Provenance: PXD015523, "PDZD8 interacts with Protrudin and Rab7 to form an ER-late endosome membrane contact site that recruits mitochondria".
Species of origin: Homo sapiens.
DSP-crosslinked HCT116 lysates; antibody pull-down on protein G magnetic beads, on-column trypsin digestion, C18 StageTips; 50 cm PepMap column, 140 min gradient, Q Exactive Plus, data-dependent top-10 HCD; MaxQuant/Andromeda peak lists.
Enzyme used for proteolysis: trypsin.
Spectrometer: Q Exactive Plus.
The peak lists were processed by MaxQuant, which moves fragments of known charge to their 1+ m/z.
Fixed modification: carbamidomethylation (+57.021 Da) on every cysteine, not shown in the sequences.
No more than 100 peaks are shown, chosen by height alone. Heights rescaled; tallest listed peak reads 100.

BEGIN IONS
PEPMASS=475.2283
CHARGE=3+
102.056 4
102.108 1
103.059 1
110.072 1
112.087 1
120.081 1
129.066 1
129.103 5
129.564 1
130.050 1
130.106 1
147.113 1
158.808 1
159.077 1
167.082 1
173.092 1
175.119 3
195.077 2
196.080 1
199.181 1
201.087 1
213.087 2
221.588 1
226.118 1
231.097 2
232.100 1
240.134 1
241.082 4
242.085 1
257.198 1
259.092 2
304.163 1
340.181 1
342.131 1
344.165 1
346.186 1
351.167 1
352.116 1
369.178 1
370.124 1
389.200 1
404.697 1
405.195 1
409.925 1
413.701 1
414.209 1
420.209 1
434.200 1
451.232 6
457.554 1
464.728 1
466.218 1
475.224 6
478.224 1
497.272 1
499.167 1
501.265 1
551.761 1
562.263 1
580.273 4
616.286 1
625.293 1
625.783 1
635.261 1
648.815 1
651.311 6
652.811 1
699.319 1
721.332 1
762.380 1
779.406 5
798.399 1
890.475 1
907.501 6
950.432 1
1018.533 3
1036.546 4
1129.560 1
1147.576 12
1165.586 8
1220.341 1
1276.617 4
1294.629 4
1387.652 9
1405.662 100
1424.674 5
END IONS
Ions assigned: {"175.119": "y1", "304.163": "y2", "451.232": "y3", "226.118": "y3++", "580.273": "y4", "651.311": "y5", "779.406": "y6", "907.501": "y7", "1036.546": "y8", "346.186": "y8+++", "1165.586": "y9", "389.200": "y9+++", "1294.629": "y10", "259.092": "b2", "434.200": "y3-NH3", "562.263": "y4-H2O", "762.380": "y6-NH3", "890.475": "y7-NH3", "1018.533": "y8-H2O", "1147.576": "y9-H2O", "1276.617": "y10-H2O", "241.082": "b2-H2O", "370.124": "b3-H2O", "499.167": "b4-H2O", "413.701": "b7-H2O++", "478.224": "b8-H2O++", "551.761": "b9-H2O++", "102.056": "a1", "231.097": "a2", "112.087": "immonium R-NH3", "120.081": "immonium F", "103.059": "a1 isotope", "232.100": "a2 isotope", "242.085": "b2-H2O isotope"}
Best hit: EEEEKKAEFER
Confidence: firm, 99%
Modifications: none; Chemical formula: C60H94N16O24; Calculated monoisotopic mass: 1422.6627 Da; Share of listed intensity explained: 37%; Backbone bonds with an ion: 10 of 10; Protein: Arginine and glutamate-rich protein 1 (ARGLU1, Q9NWB6); Protein's organism: Homo sapiens; Neutral mass: 1422.663 Da; Stretches of unproven order: none